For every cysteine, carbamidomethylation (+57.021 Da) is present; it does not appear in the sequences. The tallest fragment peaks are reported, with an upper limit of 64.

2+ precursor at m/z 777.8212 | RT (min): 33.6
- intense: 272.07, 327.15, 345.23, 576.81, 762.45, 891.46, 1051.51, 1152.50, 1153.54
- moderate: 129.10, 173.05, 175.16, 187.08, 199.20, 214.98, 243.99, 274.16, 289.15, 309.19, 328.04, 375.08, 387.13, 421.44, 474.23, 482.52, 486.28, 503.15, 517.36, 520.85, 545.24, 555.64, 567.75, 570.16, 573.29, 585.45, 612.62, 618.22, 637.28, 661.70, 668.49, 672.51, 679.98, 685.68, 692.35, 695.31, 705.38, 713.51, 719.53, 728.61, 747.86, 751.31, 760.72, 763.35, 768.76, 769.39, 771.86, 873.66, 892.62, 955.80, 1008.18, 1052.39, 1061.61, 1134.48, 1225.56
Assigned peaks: y1 +R (175.16), y2 +V (274.16), y3 +A (345.23), y4 +E (474.23), y5 +A (545.24), y6 +C (705.38), y7 +G (762.45), y8 +E (891.46), y9 +C (1051.51), y10 +T (1152.50), y10^2 (576.81), y13^2 +DGM (728.61), b2 +VD (214.98), b3 +G (272.07), y3-18 (327.15), y9-18^2 (517.36), y10-18 (1134.48), b5-18 (486.28), a2 (187.08), a4 (375.08), precursor-18^2 (768.76), y7 isotope (763.35), y8 isotope (892.62), y9 isotope (1052.39), y10 isotope (1153.54)
ID: VDGMTCEGCAEAVR [0.99]
Modified residues: only the fixed ones | Chemical formula: C59H99N19O24S3 | Calculated monoisotopic mass: 1553.6272 Da | Precursor mass error: +0.4 ppm | Explained intensity: 65% | Bond coverage: 13 of 13 | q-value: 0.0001 | Stretches of unproven order: none

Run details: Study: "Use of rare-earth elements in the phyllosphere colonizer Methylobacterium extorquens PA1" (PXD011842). Sampled organism(s): Methylorubrum extorquens PA1. Sample conditions: strain: PA1; material: bacterial cells; setting: in planta (Arabidopsis thaliana phyllosphere). Cleavage enzyme: trypsin. Acquisition details: instrument Orbitrap Fusion, fragmentation HCD. Expect fragment mass errors of up to 0.5 m/z.